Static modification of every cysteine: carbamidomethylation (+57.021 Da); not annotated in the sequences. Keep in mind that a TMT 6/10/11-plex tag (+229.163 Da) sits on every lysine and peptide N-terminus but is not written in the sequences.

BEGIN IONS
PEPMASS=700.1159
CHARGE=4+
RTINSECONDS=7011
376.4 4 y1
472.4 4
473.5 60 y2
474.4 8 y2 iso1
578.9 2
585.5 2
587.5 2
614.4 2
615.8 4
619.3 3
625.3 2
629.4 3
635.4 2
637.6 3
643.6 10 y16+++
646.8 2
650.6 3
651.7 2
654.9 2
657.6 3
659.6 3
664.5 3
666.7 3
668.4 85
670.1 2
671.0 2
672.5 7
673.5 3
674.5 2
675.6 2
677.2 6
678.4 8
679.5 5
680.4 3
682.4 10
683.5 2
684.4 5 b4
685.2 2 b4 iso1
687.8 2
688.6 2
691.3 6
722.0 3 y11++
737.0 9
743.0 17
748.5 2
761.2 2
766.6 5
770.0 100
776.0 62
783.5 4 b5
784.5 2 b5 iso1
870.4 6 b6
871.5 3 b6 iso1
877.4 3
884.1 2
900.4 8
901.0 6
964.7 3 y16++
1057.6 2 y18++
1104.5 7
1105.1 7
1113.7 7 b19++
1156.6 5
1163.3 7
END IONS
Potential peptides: {"EPEVVSPGDSEGCARPLDTVPK": 0.90}
Modified residues: only the fixed ones
Explained intensity: 21%
Observed mass: 2796.434 Da
Order taken from the database: E1-V4, P7-E11, G12-T19

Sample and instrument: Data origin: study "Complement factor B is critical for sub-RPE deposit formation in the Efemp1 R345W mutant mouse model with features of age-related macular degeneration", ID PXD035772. In terms of species, the sample is from Mus musculus. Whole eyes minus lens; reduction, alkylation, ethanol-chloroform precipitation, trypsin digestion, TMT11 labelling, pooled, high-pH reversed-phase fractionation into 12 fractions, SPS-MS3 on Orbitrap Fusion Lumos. Digestion of the proteins employed trypsin. Instrument: Orbitrap Fusion Lumos (fragmentation by CID). Fragment masses are of low resolution, good to about 0.5 m/z.